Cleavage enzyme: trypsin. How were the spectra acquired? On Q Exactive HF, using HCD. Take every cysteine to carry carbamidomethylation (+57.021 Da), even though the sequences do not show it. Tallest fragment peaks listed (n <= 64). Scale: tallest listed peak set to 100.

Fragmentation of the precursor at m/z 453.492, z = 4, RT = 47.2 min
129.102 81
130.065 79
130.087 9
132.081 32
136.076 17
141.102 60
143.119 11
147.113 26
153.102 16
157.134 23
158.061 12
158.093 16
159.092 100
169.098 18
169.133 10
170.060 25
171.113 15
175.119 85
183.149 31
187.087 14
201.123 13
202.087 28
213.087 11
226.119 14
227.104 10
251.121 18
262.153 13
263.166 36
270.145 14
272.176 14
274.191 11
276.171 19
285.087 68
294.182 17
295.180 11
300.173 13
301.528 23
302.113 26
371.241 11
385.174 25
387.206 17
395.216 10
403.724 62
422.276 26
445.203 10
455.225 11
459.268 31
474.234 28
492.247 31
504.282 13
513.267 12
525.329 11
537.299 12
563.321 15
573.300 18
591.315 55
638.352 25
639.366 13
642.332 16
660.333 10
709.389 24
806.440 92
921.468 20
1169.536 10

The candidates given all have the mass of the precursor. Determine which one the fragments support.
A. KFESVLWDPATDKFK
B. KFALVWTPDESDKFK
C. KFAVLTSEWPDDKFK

The answer is A. Matched fragment ions of the b and y series: 12 for A, 5 for B and 5 for C.

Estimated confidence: secure, 99%
Ion assignments: 129.102 -> y_1-H2O | 130.087 -> y_1-NH3 | 147.113 -> y_1 | 159.092 -> immonium W | 270.145 -> PAT internal | 276.171 -> b_2 | 294.182 -> y_2 | 385.174 -> DPAT internal | 387.206 -> b_3-H2O | 395.216 -> y_7-NH3 2+ | 403.724 -> y_7 2+ | 422.276 -> y_3 | 474.234 -> b_4-H2O | 492.247 -> b_4 | 513.267 -> PATDK internal | 537.299 -> y_4 | 563.321 -> a_5 | 573.300 -> b_5-H2O | 591.315 -> b_5 | 638.352 -> y_5 | 660.333 -> PATDKF internal | 709.389 -> y_6 | 806.440 -> y_7 | 921.468 -> y_8